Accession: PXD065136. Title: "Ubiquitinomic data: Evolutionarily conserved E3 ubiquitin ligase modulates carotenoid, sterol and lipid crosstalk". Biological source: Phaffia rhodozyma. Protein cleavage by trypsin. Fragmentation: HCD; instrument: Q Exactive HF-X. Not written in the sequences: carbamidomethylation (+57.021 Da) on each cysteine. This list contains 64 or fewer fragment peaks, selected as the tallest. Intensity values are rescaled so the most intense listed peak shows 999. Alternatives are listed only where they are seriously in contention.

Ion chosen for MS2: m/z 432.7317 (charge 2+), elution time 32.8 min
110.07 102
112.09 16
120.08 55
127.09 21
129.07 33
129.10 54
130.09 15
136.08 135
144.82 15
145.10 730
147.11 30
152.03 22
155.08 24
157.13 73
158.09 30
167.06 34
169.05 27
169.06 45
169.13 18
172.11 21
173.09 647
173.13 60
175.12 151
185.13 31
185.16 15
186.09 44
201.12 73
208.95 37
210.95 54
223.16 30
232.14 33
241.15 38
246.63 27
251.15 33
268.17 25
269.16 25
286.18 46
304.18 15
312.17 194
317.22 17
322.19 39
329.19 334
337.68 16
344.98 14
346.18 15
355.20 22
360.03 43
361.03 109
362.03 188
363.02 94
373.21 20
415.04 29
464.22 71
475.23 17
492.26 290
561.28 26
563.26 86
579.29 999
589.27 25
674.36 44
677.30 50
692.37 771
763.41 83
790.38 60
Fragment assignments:
y(5)	579.29
y(6)	692.37
a(2)	145.10
b(2)	173.09
y(3)	329.19
y(4)	492.26
y(3)-NH3	312.17
y(1)	175.12
immonium Y	136.08
y(7)	763.41
int LS	201.12
int AL-CO	157.13
int LS-CO	173.13
b(3)	286.18
y(6)-H2O	674.36
y(2)	232.14
int AL	185.13
y(1)-NH3	158.09
y(4)(2+)	246.63
y(5)-H2O	561.28
b(3)-H2O	268.17
b(2)-H2O	155.08
b(4)-H2O	355.20
b(4)	373.21
y(4)-NH3	475.23
y(6)-H2O(2+)	337.68
immonium R-NH3	112.09
Candidates, best first:
#1 TALSYPGR (99%)
PTMs: none
Theoretical neutral mass: 863.4501 Da
Error: -1.5 ppm
Share of listed intensity explained: 75%
Species: Phaffia rhodozyma
Residues the ladder does not order: none